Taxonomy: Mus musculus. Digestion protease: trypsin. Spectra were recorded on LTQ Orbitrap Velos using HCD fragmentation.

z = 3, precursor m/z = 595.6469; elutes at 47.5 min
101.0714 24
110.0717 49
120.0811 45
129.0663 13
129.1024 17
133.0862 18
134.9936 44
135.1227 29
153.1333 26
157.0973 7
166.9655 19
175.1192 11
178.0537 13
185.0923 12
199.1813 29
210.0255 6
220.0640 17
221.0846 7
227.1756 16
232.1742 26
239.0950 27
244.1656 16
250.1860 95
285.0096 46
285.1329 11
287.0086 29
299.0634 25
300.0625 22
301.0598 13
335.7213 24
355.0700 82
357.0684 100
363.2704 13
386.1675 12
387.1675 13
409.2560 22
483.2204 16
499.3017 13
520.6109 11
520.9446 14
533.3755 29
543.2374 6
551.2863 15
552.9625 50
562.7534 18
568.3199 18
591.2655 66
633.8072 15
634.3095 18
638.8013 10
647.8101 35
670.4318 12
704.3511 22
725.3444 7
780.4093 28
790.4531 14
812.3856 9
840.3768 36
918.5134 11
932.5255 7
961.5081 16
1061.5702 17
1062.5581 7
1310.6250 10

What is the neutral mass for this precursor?
Using (m/z − 1.00728) × 3, the mass is 1783.919 Da.

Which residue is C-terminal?
Lysine (K).

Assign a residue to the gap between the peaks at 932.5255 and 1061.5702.
It works out to 129.0447, which fits glutamate (E) (residue mass 129.0426).

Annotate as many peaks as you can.
a2: 101.0714
Imm-H: 110.0717
Imm-F: 120.0811
b2: 129.0663
y1-H2O: 135.1227
y1: 153.1333
y2-H2O: 232.1742
y2: 250.1860
y6++: 335.7213
y3: 363.2704
int(PSSN): 386.1675
y7++: 409.2560
int(PPSSN): 483.2204
y14+++: 520.6109
y14+++ 13C: 520.9446
y5: 533.3755
y15+++: 552.9625
y6: 670.4318
y14++: 780.4093
y8: 932.5255
y9: 1061.5702

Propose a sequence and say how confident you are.
GAPPSSNIEDFHGLLPK(+6.02), very strong